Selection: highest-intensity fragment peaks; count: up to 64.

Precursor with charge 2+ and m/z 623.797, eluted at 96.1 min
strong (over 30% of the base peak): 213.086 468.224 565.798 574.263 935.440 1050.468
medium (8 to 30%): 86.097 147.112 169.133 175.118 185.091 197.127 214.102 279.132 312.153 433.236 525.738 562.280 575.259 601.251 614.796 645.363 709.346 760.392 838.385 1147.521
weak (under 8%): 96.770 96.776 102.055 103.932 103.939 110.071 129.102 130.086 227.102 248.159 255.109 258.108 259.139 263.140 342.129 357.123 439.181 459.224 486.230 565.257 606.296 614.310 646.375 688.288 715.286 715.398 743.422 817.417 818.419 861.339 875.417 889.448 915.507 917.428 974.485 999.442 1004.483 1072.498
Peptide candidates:
* VPDPEFEGQTK [99%]
PTMs: none
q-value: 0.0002
Measured neutral mass: 1245.579 Da
Fragment ions: y8 at 935.440; y10^2 at 574.263; y8^2 at 468.224; int PD at 213.086; y9 at 1050.468; b3 at 312.153; a2 at 169.133; int PD-CO at 185.091; y6 at 709.346; b2 at 197.127; y10 at 1147.521; y9^2 at 525.738; y4 at 433.236; y7 at 838.385; p-H2O^2 at 614.796; y5 at 562.280; y1 at 147.112; y2 at 248.159; y1-H2O at 129.102; int PE at 227.102; int PEFEGQ at 688.288; imm(E) at 102.055; int DPE at 342.129; b9 at 999.442; int PDPE at 439.181; y8-H2O^2 at 459.224; y8-H2O at 917.428; y1-NH3 at 130.086; y10-H2O^2 at 565.257; int PDPEFE at 715.286

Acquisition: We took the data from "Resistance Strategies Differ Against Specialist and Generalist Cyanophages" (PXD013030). The sample: organism: Synechococcus; treatment: cyanophage infection. Proteins were digested with trypsin. Mass spectrometer Q Exactive, fragmentation HCD.